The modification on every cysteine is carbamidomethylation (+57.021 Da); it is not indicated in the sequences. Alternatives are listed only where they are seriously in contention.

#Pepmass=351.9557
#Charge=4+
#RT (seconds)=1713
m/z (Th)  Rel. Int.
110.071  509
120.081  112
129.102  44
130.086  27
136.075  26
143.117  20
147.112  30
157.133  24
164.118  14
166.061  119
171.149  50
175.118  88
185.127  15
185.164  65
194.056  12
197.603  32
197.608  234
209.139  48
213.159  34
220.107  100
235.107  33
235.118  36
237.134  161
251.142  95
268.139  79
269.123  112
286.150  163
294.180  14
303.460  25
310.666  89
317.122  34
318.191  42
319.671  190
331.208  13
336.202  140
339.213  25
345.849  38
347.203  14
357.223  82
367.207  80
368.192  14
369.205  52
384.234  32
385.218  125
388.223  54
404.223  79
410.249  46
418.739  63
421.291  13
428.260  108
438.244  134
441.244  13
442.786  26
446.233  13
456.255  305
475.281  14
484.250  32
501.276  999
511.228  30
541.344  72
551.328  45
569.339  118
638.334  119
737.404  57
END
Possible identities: {"ERVALVVHPGTAR": "99%"}
Chemical formula: C61H105N21O17 | Error: -4.3 ppm | Protein's organism: Homo sapiens | Precursor neutral mass: 1403.794 Da | Order taken from the database: E1-R2, T11-A12
Peak annotations: 501.28 [y5], 110.07 [imm. H], 456.26 [b4], 319.67 [y6++], 286.15 [b2], 237.13 [int. VH], 336.20 [int. VVH], 438.24 [b4-H2O], 385.22 [b3], 638.33 [y6], 569.34 [b5], 269.12 [b2-NH3], 428.26 [a4], 251.14 [y5++], 310.67 [y6-H2O++], 175.12 [y1], 357.22 [a3], 367.21 [b3-H2O], 404.22 [y4], 268.14 [b2-H2O], 541.34 [a5], 185.16 [int. LV-CO], 418.74 [y8++], 737.40 [y7], 369.21 [y7++], 209.14 [int. VH-CO], 551.33 [b5-H2O], 235.12 [int. HP], 213.16 [int. LV], 484.25 [y5-NH3], 157.13 [int. AL-CO], 185.13 [int. AL], 475.28 [y9++], 347.20 [y3], 368.19 [b3-NH3]

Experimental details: The sample was obtained from Homo sapiens. The study maps arginine methylation sites across the human proteome in HEK293 cells. Methyl-arginine peptides were enriched from lysates prepared with guanidine hydrochloride or RIPA buffer in two experiments, each fractionated into 14 fractions. SILAC experiments compared knockdown of PRMT1, PRMT4 or PRMT5, or treatment with an EPZ PRMT inhibitor, against control cells at proteome and methyl-peptide level. Conditions of this sample: strain: HEK293; material: cells; method: SILAC labelling; fraction: 14. Cleavage enzyme: trypsin. Note that fragmentation was by HCD.